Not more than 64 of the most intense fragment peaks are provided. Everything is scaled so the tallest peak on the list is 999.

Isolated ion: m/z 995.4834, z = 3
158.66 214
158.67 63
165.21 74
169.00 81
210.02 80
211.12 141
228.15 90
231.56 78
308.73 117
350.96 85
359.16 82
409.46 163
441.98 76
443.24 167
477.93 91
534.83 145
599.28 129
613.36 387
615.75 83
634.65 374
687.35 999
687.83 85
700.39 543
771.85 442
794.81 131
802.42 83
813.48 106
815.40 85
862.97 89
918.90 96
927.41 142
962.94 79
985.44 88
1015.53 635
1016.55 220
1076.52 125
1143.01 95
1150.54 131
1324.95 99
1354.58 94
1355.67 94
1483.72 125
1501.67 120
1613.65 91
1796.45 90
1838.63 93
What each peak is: 613.36 y6 | 700.39 y7 | 813.48 y8 | 1015.53 y10 | 1355.67 y14 | 1483.72 y15 | 228.15 b2 | 687.35 b6 | 1501.67 b14 | 815.40 b15²⁺ | 985.44 b19²⁺ | 1143.01 b22²⁺ | 211.12 b2-NH3 | 599.28 b11-H2O²⁺ | 927.41 b18-NH3²⁺
Peptide call: ARPSQFPEQSSSAQQN(-nh3)GSVSDISPVQAAK
Conf.: speculative
Could also be: ARPSQFPEQSSSAQQ(-nh3)NGSVSDISPVQAAK - speculative
Positional isomers that this scan does not fully resolve.

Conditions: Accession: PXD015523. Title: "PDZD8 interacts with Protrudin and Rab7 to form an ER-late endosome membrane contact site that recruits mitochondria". Species: Homo sapiens. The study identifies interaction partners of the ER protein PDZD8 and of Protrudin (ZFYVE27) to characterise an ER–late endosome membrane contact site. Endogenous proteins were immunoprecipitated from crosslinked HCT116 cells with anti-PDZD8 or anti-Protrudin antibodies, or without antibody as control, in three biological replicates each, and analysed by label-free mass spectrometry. Recorded for this sample: strain: HCT116; material: cells; treatment: DSP crosslinking; extract: immunoprecipitation, on-bead tryptic digest. Peptides were generated by digestion with trypsin. Acquisition was done on Q Exactive Plus. The software merged each recognised isotope cluster into one peak at charge 1.